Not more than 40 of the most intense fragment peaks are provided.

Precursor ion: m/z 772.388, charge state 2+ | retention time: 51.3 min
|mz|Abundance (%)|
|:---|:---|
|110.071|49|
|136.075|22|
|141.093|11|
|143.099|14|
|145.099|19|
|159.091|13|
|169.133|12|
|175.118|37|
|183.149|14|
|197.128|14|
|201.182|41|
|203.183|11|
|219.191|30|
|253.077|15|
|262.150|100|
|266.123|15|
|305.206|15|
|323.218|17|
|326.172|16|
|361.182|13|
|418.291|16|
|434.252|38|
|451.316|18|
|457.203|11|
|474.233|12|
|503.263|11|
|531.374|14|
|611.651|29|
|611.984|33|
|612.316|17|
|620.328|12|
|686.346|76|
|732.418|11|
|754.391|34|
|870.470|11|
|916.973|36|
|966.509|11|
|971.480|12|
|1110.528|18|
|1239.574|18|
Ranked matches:
1. [iTRAQ8plex]-EWFGFVPDSR	very likely, 90%
Elemental formula: C66[13C]7H102N17[15N]O19; Theoretical neutral mass: 1542.7774 Da; Bonds covered: 6 of 9; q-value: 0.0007; Species: Penaeus vannamei; Order not fixed by the main ion series: F3-F5, P7-D8
Fragment assignments:
y2 262.150
b1 434.252
y1 175.118
y9 1110.528
immonium W 159.091
b5 971.480
y4 474.233
b2 620.328
y4-NH3 457.203

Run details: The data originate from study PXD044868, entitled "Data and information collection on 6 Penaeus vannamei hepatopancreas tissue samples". The sample under study is from Penaeus vannamei. Experimental condition: material: hepatopancreas; treatment: white spot syndrome virus infection; time: 12 h post infection. The proteins were cleaved with trypsin. Spectrometer: Q Exactive HF.